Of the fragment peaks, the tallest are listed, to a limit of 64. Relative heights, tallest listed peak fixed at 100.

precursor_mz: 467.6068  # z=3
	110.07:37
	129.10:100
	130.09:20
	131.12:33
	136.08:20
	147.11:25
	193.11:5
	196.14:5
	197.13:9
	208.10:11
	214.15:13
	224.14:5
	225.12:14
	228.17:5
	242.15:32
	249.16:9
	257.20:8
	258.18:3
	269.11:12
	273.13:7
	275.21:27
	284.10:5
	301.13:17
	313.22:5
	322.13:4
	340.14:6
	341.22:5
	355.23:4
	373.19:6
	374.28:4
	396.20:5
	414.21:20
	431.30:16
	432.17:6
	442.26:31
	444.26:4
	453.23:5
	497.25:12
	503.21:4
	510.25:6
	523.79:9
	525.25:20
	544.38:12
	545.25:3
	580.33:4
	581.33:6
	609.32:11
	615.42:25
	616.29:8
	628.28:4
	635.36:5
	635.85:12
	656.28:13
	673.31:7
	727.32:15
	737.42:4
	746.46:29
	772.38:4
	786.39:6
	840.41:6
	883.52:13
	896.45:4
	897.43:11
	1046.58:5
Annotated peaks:
y1-H2O: 129.10
Imm-H: 110.07
b2: 242.15
y8^2: 442.26
y7: 746.46
y2: 275.21
y1: 147.11
y6: 615.42
int. LYH: 414.21
y1-NH3: 130.09
Imm-Y: 136.08
int. YH: 301.13
y4: 431.30
b2-NH3: 225.12
a2: 214.15
y8: 883.52
y11-NH3^2: 635.85
y5: 544.38
int. HM: 269.11
y9^2: 523.79
y2-H2O: 257.20
int. YH-CO: 273.13
int. YHM: 432.17
int. HMA: 340.14
int. MALG: 373.19
b6: 786.39
b7-NH3: 840.41
int. HMAL: 453.23
y9: 1046.58
int. VK: 228.17
int. ALGV: 341.22
b2-H2O: 224.14
int. YHMA: 503.21
y10^2: 580.33
b3: 355.23
y3: 374.28
y2-NH3: 258.18
int. LYHM: 545.25
Best candidate: LQLYHMALGVKK (99%)
Modified residues: none
Molecular formula: C65H109N17O15S
Monoisotopic mass: 1399.8010 Da
Error: -1.7 ppm
Share of listed intensity explained: 72%
Backbone bonds with an ion: 10 of 11
Stretches of unproven order: L1-Q2

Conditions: Recorded for this sample: run type: standard. The method of fragmentation was HCD. Material: synthetic peptides.